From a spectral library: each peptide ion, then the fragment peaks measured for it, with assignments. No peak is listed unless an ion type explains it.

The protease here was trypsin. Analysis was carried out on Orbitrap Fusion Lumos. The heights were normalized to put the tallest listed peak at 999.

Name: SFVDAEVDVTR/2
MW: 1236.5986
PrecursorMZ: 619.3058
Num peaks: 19
120.08 105 Imm-F
175.12 158 y1
201.09 47 internal AE
207.11 999 a2
215.10 72 internal VD
235.11 509 b2
259.14 61 y2-NH3
276.17 87 y2
316.11 33 internal DAE
334.18 39 b3
375.23 198 y3
415.18 42 internal VDAE
490.26 143 y4
589.33 253 y5
718.37 233 y6
789.41 524 y7
887.41 36 y8-NH3
904.44 980 y8
1003.50 585 y9
Match confidence: confident, 99%

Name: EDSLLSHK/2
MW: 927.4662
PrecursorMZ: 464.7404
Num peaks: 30
102.05 195 a1
110.07 243 Imm-H
129.10 97 y1-H2O
130.09 109 y1-NH3
147.11 188 y1
173.13 277 internal SL-CO
197.10 59 internal SH-CO
201.12 107 internal SL
203.07 32 internal DS
207.09 33 internal SH-H2O
217.08 167 a2
225.10 544 internal SH
227.07 265 b2-H2O
245.08 175 b2
266.16 282 y2-H2O
284.17 522 y2
314.10 228 b3-H2O
320.17 131 internal LSH-H2O
332.11 98 b3
338.18 182 internal LSH
353.19 128 y3-H2O
371.20 881 y3
391.21 24 y7-H2O²⁺
427.18 154 b4-H2O
484.29 999 y4
579.36 36 y5-H2O
597.37 327 y5
666.39 48 y6-H2O
684.40 582 y6
799.43 177 y7
Match confidence: confident, 99%

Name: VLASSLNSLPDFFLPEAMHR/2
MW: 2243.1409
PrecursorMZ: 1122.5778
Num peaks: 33
175.12 84 y1
185.16 61 a2
202.08 20 internal NS
213.09 17 internal PD
213.16 105 b2
284.20 42 b3
295.15 19 internal FF
297.16 23 internal SLN-H2O
312.18 36 y2
315.17 39 internal SLN
353.22 24 b4-H2O
359.19 21 internal LASS
360.16 19 internal PDF
371.23 15 b4
402.19 23 internal SSLN
430.27 17 a5
440.25 40 b5-H2O
443.22 23 y3
458.26 15 b5
507.22 33 internal PDFF
514.26 106 y4
620.31 27 internal PDFFL
723.32 45 y6-NH3
740.35 323 y6
754.41 25 b8-H2O
853.43 87 y7
1000.50 85 y8
1147.57 307 y9
1262.60 38 y10
1342.63 21 y11-NH3
1359.65 999 y11
1472.74 41 y12
1559.77 94 y13
Match confidence: confident, 99%